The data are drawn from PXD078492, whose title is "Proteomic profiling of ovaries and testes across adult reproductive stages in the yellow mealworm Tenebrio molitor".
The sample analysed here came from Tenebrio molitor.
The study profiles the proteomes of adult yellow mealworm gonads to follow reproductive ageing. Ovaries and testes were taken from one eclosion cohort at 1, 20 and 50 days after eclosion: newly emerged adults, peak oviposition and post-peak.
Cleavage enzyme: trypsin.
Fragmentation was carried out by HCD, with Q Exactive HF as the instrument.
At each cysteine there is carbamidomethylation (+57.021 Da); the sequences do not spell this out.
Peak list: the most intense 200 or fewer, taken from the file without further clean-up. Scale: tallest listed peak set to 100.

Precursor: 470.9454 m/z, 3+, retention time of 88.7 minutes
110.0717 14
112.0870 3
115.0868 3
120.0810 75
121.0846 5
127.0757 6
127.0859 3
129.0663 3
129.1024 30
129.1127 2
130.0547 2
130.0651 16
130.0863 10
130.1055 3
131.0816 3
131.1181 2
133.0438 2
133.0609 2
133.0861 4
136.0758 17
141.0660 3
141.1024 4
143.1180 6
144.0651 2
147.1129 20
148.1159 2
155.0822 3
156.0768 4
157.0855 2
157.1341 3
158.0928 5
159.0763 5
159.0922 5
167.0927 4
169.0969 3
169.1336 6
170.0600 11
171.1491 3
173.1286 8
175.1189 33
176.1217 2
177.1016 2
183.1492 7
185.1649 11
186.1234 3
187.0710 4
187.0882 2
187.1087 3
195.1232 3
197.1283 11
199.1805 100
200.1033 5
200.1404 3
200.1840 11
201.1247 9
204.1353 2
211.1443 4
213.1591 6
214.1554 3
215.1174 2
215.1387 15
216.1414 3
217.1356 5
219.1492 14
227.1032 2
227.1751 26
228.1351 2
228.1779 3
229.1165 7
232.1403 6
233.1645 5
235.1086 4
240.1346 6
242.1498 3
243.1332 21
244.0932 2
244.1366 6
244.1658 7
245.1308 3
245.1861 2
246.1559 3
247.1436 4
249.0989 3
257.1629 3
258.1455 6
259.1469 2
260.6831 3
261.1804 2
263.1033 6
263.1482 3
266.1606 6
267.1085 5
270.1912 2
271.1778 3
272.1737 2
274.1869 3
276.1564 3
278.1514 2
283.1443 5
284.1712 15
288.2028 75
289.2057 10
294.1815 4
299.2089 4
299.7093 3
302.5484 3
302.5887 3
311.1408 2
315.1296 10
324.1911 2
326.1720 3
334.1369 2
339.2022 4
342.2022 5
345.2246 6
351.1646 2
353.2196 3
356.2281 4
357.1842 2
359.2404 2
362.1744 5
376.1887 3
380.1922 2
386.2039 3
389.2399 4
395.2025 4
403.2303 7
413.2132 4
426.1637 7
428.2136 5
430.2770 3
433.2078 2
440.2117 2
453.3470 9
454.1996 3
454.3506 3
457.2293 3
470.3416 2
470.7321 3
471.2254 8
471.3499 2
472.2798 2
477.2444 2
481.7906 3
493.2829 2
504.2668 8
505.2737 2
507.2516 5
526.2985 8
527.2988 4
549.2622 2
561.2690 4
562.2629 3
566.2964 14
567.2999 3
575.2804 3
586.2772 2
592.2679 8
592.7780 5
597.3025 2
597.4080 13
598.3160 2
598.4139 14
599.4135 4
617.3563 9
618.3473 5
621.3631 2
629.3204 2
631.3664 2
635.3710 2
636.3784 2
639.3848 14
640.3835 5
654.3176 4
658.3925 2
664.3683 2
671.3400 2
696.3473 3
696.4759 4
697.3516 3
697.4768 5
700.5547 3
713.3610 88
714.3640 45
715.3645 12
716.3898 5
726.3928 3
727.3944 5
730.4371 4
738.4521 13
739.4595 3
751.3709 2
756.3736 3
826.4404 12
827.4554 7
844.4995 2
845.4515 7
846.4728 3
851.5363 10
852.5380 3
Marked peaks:
147.1129,y1+ +K
276.1564,y2+ +E
389.2399,y3+ +I
195.1232,y3++
504.2668,y4+ +D
617.3563,y5+ +L
730.4371,y6+ +I
845.4515,y7+ +D
257.1629,b2+ +QK
356.2281,b3+ +V
129.1024,y1-H2O+
130.0863,y1-NH3+
258.1455,y2-H2O+
827.4554,y7-H2O+
240.1346,b2-NH3+
120.0810,b2-H2O++
339.2022,b3-NH3+
664.3683,b6-NH3+
148.1159,y1+ isotope
259.1469,y2-H2O+ isotope
505.2737,y4+ isotope
Peptide: QKVPIDILDIEK, probability 99%
Molecular formula: C64H111N15O20 | Precursor error: +1.0 ppm | Share of listed intensity explained: 15% | Measured neutral mass: 1409.814 Da | Residues whose order the peaks leave open: Q1-K2, P4-I5